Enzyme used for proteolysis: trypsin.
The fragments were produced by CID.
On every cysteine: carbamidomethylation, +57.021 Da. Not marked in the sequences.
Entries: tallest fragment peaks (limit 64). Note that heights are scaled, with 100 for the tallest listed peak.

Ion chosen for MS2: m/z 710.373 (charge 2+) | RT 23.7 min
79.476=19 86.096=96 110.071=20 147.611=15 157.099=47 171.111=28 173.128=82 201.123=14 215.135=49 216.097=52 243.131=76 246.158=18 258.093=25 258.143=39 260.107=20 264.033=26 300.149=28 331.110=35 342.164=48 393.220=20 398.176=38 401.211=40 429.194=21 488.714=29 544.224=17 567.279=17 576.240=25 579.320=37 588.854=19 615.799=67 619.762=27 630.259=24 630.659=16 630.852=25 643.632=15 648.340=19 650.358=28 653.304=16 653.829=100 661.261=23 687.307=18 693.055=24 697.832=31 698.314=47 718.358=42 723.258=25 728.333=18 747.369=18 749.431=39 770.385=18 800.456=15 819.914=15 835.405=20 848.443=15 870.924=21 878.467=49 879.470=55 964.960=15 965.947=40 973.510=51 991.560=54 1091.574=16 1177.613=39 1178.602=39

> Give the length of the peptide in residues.
13 residues.

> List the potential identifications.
{"IEGQ(deam)LEVASVFAR": "very high"}

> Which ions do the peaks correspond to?
- immonium L/I, 86.096
- a2, 215.135
- b2, 243.131
- y2, 246.158
- int. VAS, 258.143
- b3, 300.149
- y3, 393.220
- b4, 429.194
- y5, 579.320
- y6, 650.358
- b6-H2O, 653.304
- y12 2+, 653.829
- y7, 749.431
- b7, 770.385
- y8, 878.467
- y8 isotope, 879.470
- y9, 991.560
- y11, 1177.613

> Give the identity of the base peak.
What appears at m/z 653.829 is y12 2+, namely the last 12 residues (EGQLEVASVFAR), charge 2+.

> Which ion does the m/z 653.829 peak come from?
m/z 653.829 is y12 2+: the last 12 residues (EGQLEVASVFAR), charge 2+.